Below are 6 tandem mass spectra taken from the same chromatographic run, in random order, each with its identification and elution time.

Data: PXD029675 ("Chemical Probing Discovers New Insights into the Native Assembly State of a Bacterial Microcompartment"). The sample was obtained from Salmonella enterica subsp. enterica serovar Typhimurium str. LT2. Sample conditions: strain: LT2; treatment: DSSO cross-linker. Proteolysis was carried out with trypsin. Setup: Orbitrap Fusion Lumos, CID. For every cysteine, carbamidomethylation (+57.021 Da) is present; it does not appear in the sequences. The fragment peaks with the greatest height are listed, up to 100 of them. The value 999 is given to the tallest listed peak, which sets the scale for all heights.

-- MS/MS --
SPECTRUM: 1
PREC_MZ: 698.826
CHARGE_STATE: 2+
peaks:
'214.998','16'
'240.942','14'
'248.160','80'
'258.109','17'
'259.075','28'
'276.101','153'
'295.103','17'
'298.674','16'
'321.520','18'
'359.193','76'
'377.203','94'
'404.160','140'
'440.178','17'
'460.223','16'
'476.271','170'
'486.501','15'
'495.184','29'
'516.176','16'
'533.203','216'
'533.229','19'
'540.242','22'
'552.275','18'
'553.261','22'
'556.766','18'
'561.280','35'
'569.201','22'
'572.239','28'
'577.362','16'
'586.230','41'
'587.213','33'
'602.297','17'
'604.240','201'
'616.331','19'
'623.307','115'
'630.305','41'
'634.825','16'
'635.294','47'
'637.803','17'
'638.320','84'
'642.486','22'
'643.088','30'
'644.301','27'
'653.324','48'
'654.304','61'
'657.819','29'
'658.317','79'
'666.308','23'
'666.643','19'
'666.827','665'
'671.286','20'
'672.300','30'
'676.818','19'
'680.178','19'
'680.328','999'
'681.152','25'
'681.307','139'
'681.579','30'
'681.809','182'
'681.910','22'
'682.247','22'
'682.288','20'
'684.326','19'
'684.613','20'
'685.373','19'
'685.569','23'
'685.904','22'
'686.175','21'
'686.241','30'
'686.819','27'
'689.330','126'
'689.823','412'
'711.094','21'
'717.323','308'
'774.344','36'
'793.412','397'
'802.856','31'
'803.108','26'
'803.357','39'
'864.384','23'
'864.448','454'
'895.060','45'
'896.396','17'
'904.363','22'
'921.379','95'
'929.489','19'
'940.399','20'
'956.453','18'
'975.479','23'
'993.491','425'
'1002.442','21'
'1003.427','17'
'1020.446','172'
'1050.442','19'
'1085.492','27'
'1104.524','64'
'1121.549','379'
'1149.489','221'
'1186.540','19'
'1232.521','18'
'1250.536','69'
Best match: M[+15.9949]QQEALGM[+15.9949]VETK
Confidence in the match: 99%
Competing matches: none
Ion assignments: [(248.160, "y2"), (258.109, "int(QE)"), (259.075, "b2-17"), (276.101, "b2"), (359.193, "y3-18"), (377.203, "y3"), (404.160, "b3"), (476.271, "y4"), (516.176, "b4-17"), (533.203, "b4"), (540.242, "b5-64"), (552.275, "y10-18(2+)"), (561.280, "y10(2+)"), (586.230, "b5-18"), (587.213, "b5-17"), (604.240, "b5"), (616.331, "y6-64"), (623.307, "y5"), (653.324, "b6-64"), (666.827, "p-64(2+)"), (680.328, "y6"), (689.330, "a6"), (689.823, "p-18(2+)"), (717.323, "b6"), (774.344, "b7"), (793.412, "y7"), (864.448, "y8"), (921.379, "b8"), (929.489, "y9-64"), (956.453, "b9-64"), (975.479, "y9-18"), (993.491, "y9"), (1002.442, "b9-18"), (1003.427, "b9-17"), (1020.446, "b9"), (1085.492, "b10-64"), (1104.524, "y10-17"), (1121.549, "y10"), (1149.489, "b10"), (1186.540, "b11-64"), (1232.521, "b11-18"), (1250.536, "b11")]
tR = 31.8 min

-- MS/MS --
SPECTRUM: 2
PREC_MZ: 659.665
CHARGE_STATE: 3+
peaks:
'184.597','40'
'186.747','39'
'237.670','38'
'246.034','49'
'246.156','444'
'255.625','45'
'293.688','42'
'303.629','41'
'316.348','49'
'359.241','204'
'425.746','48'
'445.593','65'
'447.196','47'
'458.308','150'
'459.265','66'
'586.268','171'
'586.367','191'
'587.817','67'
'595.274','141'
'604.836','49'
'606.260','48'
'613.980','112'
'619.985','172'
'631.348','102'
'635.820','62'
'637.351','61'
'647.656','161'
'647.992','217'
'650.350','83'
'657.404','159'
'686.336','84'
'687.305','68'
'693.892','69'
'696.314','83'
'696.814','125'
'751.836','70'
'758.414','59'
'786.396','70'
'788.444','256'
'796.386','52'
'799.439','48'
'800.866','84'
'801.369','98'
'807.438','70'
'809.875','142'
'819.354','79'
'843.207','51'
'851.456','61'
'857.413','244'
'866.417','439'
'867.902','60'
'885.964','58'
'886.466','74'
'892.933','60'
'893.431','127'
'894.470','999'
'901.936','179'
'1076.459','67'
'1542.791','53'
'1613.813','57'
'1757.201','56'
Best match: [+42.0106]-M[+15.9949]SSNELVEQIMAQVIAR
Confidence in the match: 98%
Competing matches: none
Ion assignments: [(246.156, "y2"), (293.688, "y5(2+)"), (359.241, "y3"), (458.308, "y4"), (586.367, "y5"), (657.404, "y6"), (788.444, "y7"), (807.438, "y14(2+)"), (819.354, "b7"), (885.964, "y16-17(2+)"), (886.466, "y16-17(2+) isotope"), (894.470, "y16(2+)"), (1076.459, "b9")]
tR = 105.6 min

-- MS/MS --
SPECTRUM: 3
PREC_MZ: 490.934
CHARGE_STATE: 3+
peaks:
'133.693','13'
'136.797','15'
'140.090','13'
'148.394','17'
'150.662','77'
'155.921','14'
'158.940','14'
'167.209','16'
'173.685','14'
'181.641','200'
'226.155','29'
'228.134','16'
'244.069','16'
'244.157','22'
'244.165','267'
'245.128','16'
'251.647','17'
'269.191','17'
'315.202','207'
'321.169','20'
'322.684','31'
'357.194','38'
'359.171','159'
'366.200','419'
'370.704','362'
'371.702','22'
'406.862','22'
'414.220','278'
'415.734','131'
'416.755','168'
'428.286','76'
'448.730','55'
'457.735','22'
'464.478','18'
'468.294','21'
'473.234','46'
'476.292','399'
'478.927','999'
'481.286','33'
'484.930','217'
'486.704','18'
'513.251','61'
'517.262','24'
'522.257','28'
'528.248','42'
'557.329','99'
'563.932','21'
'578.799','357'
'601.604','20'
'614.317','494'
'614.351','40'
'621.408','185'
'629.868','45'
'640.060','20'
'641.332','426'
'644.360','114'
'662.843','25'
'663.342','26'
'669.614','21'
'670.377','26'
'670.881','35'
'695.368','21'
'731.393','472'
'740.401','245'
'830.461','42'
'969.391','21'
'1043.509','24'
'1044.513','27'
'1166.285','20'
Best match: MPDALLVSSELAPK
Confidence in the match: 99%
Competing matches: none
Ion assignments: [(226.155, "y2-18"), (244.165, "y2"), (315.202, "y3"), (322.684, "y6(2+)"), (357.194, "y7-18(2+)"), (366.200, "y7(2+)"), (415.734, "y8(2+)"), (428.286, "y4"), (484.930, "p-18(3+)"), (528.248, "b5"), (557.329, "y5"), (641.332, "b6"), (644.360, "y6"), (670.377, "y13(2+)"), (670.881, "y13(2+) isotope"), (731.393, "y7"), (740.401, "b7"), (830.461, "y8"), (1043.509, "b10"), (1044.513, "b10 isotope")]
tR = 66.6 min

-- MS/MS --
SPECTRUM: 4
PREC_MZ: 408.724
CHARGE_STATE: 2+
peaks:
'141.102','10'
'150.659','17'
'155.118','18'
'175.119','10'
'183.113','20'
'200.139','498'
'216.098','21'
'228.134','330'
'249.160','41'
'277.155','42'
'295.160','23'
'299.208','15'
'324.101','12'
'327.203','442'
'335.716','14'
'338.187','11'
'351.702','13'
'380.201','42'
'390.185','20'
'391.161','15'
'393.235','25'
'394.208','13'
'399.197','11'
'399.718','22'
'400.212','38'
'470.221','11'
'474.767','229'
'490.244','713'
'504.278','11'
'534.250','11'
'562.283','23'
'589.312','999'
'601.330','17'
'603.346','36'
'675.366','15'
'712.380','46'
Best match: NIVPM[+15.9949]AR
Confidence in the match: 90%
Competing matches: none
Ion assignments: [(175.119, "y1"), (200.139, "a2"), (228.134, "b2"), (295.160, "y5(2+)"), (299.208, "a3"), (327.203, "b3"), (351.702, "y6(2+)"), (399.718, "p-18(2+)"), (400.212, "p-17(2+)"), (490.244, "y4"), (589.312, "y5")]
tR = 28.2 min

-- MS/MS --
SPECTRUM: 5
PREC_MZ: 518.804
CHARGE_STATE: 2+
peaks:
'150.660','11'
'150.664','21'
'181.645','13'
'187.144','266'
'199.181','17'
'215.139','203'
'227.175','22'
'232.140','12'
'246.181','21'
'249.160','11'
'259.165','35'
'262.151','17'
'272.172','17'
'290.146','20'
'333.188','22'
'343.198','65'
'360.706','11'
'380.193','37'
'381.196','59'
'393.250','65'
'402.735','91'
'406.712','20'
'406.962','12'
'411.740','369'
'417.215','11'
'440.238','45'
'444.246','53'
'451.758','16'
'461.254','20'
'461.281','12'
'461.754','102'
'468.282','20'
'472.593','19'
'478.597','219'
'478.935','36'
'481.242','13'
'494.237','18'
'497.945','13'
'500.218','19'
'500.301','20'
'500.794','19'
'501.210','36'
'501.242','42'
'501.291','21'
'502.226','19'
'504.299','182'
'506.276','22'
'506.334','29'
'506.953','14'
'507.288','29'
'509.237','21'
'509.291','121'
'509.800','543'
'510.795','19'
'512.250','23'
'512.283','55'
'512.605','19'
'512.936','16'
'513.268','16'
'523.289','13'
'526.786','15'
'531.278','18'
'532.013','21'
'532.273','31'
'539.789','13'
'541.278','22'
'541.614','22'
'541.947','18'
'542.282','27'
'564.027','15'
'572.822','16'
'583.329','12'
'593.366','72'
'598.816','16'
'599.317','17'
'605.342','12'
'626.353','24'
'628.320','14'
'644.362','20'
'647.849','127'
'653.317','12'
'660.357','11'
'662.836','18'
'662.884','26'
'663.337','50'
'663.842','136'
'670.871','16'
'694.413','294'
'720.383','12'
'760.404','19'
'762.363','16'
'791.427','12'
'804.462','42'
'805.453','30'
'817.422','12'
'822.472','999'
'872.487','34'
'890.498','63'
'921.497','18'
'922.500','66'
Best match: TLQTSIFVK
Confidence in the match: 99%
Competing matches: none
Ion assignments: [(187.144, "a2"), (215.139, "b2"), (246.181, "y2"), (343.198, "b3"), (393.250, "y3"), (402.735, "y7-18(2+)"), (411.740, "y7(2+)"), (444.246, "b4"), (468.282, "y8(2+)"), (506.334, "y4"), (509.800, "p-18(2+)"), (513.268, "b5-18"), (531.278, "b5"), (593.366, "y5"), (626.353, "b6-18"), (644.362, "b6"), (694.413, "y6"), (791.427, "b7"), (804.462, "y7-18"), (805.453, "y7-17"), (822.472, "y7"), (872.487, "b8-18"), (890.498, "b8")]
tR = 53.6 min

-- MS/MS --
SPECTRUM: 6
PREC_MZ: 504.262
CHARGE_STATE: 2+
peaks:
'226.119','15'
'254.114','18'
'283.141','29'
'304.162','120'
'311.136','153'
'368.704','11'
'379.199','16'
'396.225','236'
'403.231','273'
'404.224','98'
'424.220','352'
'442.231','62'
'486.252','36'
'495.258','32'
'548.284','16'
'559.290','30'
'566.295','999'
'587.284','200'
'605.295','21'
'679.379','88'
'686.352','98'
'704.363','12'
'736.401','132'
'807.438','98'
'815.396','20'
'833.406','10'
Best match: EAAGLYVER
Confidence in the match: 99%
Competing matches: none
Ion assignments: [(254.114, "b3-18"), (304.162, "y2"), (311.136, "b4-18"), (368.704, "y6(2+)"), (403.231, "y3"), (404.224, "y7(2+)"), (424.220, "b5-18"), (442.231, "b5"), (495.258, "p-18(2+)"), (548.284, "y4-18"), (566.295, "y4"), (587.284, "b6-18"), (605.295, "b6"), (679.379, "y5"), (686.352, "b7-18"), (704.363, "b7"), (736.401, "y6"), (807.438, "y7"), (815.396, "b8-18"), (833.406, "b8")]
tR = 34.3 min